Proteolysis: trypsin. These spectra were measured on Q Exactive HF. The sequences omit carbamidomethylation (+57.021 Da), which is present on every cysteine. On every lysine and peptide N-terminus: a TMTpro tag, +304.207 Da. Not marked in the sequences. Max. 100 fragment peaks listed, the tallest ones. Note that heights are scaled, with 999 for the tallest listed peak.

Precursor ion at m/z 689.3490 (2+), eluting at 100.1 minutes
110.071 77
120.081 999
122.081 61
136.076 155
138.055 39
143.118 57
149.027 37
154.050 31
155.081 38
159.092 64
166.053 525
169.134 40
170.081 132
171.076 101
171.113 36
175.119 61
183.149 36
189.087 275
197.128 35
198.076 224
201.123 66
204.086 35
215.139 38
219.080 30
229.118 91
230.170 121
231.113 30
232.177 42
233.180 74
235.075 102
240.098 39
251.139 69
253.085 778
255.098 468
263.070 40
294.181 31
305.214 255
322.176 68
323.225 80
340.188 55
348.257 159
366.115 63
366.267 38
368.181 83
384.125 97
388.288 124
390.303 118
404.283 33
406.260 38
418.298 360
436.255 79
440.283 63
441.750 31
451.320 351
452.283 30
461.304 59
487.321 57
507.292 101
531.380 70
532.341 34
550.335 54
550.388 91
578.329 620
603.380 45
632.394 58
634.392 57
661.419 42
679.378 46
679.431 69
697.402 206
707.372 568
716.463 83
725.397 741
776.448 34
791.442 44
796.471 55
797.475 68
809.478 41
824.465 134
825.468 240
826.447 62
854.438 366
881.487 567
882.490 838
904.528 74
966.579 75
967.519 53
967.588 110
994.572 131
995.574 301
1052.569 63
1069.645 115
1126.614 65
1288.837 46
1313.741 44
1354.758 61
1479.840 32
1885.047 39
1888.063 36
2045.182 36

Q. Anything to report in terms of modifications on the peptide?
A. Yes, this peptide carries oxidation on M9.

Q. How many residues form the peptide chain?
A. The peptide is 9 residues long.

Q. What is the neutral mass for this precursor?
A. 1376.683 Da, which is the difference m/z − 1.00728 multiplied by 2.

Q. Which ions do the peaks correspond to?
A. 166.053 -> y1 +M[Oxidation] | 253.085 -> y2 +S | 384.125 -> y3 +M | 418.298 -> b1 +L | 578.329 -> b2 +C | 725.397 -> b3 +F | 824.465 -> b4 +V | 881.487 -> b5 +G | 994.572 -> b6 +L | 189.087 -> y2-64 | 235.075 -> y2-18 | 366.115 -> y3-18 | 390.303 -> a1 | 550.335 -> a2 | 697.402 -> a3 | 796.471 -> a4 | 966.579 -> a6 | 120.081 -> immonium F | 305.214 -> cleaved tag

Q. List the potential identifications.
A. LCFVGLMSM[Oxidation] (0.99)

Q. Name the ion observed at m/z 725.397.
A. That's b3 at m/z 725.397, in other words the first 3 residues (LCF), charge 1+.

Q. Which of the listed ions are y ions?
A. y1, y2 and y3.

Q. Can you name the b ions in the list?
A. b1, b2, b3, b4, b5 and b6.

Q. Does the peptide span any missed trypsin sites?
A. Zero.